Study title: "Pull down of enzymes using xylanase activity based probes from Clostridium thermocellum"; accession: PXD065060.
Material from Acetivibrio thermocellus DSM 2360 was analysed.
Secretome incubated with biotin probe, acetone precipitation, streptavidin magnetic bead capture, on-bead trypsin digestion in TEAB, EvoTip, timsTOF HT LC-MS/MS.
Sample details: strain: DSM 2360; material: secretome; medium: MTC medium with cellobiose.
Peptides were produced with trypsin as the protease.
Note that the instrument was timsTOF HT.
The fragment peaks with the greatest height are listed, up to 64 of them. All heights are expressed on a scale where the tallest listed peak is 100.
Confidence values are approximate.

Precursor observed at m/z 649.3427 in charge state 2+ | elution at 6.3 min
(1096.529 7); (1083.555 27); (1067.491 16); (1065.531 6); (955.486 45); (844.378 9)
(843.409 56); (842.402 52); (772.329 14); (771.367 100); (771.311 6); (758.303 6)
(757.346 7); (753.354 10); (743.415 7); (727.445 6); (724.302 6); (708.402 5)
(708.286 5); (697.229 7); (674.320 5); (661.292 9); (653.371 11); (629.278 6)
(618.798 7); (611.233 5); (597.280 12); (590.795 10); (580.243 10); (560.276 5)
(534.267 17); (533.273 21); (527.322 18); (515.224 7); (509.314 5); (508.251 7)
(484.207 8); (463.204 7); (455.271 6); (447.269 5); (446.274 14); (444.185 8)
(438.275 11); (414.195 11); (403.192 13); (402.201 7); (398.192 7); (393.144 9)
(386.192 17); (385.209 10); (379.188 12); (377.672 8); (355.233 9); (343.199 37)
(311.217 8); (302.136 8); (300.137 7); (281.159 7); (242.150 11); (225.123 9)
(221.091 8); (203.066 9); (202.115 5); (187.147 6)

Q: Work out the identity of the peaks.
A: y4 at 560.28, y5 at 674.32, y6 at 771.37, y6(2+) at 386.19, y7 at 842.40, y8 at 955.49, y9 at 1083.56, b3 at 343.20, b5 at 527.32, y6-H2O at 753.35, y6-NH3(2+) at 377.67, y9-H2O at 1065.53, y9-H2O(2+) at 533.27, b4-H2O at 438.28, b5-H2O at 509.31, a2 at 187.15, internal LQ at 242.15, y7 M+1 at 843.41

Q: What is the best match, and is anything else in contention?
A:
1. TLQLAPNSYYK [99%]

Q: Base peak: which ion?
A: m/z 771.367, ion y6, the last 6 residues (PNSYYK), charge 1+.

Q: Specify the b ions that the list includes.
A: b3 and b5.